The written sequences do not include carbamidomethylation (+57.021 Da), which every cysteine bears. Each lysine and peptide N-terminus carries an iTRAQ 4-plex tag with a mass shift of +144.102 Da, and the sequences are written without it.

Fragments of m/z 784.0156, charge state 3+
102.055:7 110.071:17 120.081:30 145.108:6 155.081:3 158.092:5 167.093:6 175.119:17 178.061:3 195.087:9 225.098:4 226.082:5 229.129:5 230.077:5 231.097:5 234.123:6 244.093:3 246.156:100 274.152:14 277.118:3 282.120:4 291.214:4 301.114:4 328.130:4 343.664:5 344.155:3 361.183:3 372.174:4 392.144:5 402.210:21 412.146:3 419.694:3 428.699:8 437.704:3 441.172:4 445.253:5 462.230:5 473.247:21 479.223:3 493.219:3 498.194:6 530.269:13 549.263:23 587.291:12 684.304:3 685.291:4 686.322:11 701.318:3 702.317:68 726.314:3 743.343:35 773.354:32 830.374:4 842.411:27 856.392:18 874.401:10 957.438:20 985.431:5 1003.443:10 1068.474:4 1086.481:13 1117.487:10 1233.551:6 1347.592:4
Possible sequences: {"EQAGGDATENFEDVGHSTDAR": 0.99}
Modifications: only the fixed ones; Matched intensity: 92%; Cleavages seen: 20 of 20; Protein match: Cytochrome b5 (Cyb5a, P56395); Taxon: Mus musculus; Precursor neutral mass: 2349.025 Da
Ion assignments: 246.16 is y2, 702.32 is b6, 743.34 is y7, 773.35 is b7, 120.08 is Imm-F, 842.41 is y8, 549.26 is y5, 402.21 is b2, 473.25 is b3, 957.44 is y9, 856.39 is b8-H2O, 175.12 is y1, 110.07 is Imm-H, 274.15 is b1, 530.27 is b4, 1086.48 is y10, 587.29 is b5, 686.32 is y6, 874.40 is b8, 1117.49 is b10, 1003.44 is b9, 195.09 is internal GH, 102.06 is Imm-E, 145.11 is intact tag, 167.09 is internal GH-CO, 1233.55 is y11, 230.08 is internal GGD, 462.23 is y4, 229.13 is y2-NH3, 445.25 is a3, 226.08 is internal EN-H2O, 985.43 is b9-H2O, 231.10 is internal TE, 158.09 is y1-NH3, 392.14 is internal FED, 343.66 is y6^2+, 441.17 is internal HSTD, 225.10 is internal HS, 685.29 is b6-NH3, 372.17 is y7^2+, 301.11 is internal AGGD, 282.12 is internal GHS, 1068.47 is y10-H2O, 1347.59 is y12, 244.09 is internal EN, 277.12 is internal FE, 361.18 is y3, 479.22 is y9^2+, 344.16 is y3-NH3, 684.30 is b6-H2O, 726.31 is y7-NH3

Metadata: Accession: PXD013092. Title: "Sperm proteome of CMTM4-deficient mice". The sample was taken from Mus musculus. Digestion protease: trypsin. Acquisition was done on Q Exactive.